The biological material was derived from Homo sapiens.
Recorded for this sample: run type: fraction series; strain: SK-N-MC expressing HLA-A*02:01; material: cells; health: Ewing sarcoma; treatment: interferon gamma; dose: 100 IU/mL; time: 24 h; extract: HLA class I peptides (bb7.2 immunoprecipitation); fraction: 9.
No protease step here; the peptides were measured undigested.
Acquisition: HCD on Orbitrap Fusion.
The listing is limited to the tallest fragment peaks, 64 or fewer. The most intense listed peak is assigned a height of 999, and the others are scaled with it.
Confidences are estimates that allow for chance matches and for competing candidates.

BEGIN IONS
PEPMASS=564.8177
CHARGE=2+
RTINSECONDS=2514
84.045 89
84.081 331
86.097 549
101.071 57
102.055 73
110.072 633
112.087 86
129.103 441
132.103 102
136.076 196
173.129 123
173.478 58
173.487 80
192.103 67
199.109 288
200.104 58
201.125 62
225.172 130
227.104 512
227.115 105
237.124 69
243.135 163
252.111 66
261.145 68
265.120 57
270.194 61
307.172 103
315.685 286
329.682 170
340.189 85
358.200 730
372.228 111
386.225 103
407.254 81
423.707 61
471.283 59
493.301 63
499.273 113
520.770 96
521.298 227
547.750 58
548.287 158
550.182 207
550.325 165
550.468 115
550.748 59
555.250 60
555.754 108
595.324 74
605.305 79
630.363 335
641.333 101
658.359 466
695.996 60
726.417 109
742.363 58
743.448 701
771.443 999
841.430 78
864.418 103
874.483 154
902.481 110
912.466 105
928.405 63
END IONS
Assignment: RIHNHLPEI
ID confidence: 99%
PTMs: none
Formula: C50H81N17O13
Theoretical neutral mass: 1127.6200 Da
Error: +0.8 ppm
Intensity explained: 62%
Organism: Homo sapiens
Neutral mass: 1127.621 Da
Residues the ladder does not order: R1-I2
Assignments: b6 (771.44), y3 (358.20), a6 (743.45), Imm-H (110.07), Imm-L/I (86.10), PE internal (227.10), b5 (658.36), a5 (630.36), PE-CO internal (199.11), b4 (521.30), b5²⁺ (329.68), y2-H2O (243.14), b8²⁺ (499.27), b6²⁺ (386.23), y1 (132.10), b5-NH3 (641.33), Imm-E-H2O (84.05), Imm-R-NH3 (112.09), y3-H2O (340.19), b3 (407.25), y7-H2O (841.43), Imm-E (102.06), y2 (261.15), HN internal (252.11), a4 (493.30), b2 (270.19), y4 (471.28)